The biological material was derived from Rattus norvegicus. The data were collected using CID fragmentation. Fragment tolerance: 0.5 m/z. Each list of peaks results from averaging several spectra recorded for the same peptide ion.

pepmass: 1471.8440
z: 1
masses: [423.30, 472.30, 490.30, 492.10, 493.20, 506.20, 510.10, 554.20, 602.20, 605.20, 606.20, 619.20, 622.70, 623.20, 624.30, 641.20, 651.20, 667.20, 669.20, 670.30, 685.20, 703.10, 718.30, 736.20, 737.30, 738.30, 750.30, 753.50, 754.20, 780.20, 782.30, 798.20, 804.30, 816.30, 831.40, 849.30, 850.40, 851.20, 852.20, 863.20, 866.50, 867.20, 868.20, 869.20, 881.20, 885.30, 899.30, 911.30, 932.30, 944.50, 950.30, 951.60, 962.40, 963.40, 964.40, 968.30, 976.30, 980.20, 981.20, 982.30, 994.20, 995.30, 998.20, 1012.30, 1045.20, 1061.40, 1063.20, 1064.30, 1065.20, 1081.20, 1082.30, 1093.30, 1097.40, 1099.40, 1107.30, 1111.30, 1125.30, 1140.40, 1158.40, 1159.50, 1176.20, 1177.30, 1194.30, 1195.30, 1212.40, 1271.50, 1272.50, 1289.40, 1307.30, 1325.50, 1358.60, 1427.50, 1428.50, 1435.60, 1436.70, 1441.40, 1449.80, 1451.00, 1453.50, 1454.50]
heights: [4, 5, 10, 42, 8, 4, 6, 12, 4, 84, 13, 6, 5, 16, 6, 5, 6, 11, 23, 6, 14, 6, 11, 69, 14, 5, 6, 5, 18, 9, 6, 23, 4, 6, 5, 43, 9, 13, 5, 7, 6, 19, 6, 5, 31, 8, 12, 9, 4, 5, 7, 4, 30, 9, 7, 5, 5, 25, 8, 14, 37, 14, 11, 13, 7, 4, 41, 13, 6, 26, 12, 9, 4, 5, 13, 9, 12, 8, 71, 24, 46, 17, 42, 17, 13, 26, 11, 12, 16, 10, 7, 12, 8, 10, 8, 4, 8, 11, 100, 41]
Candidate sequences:
1) ISLPVILMDETLK 0.99
Formula: C67H118N14O20S
Bonds covered: 10 of 12
Ions assigned:
736.20	y(6)
962.40	y(8)
1158.40	y(10)
1271.50	y(11)
623.20	b(6)
867.20	b(8)
982.30	b(9)
1111.30	b(10)
1212.40	b(11)
1325.50	b(12)
492.10	b(5)-H2O
718.30	b(7)-H2O
1093.30	b(10)-H2O
1194.30	b(11)-H2O
605.20	b(6)-H2O or y(5)
849.30	y(7) or b(8)-H2O
1453.50	parent-H2O
493.20	b(5)-H2O isotope
624.30	b(6) isotope
737.30	y(6) isotope
868.20	b(8) isotope
963.40	y(8) isotope
1159.50	y(10) isotope
1195.30	b(11)-H2O isotope
1272.50	y(11) isotope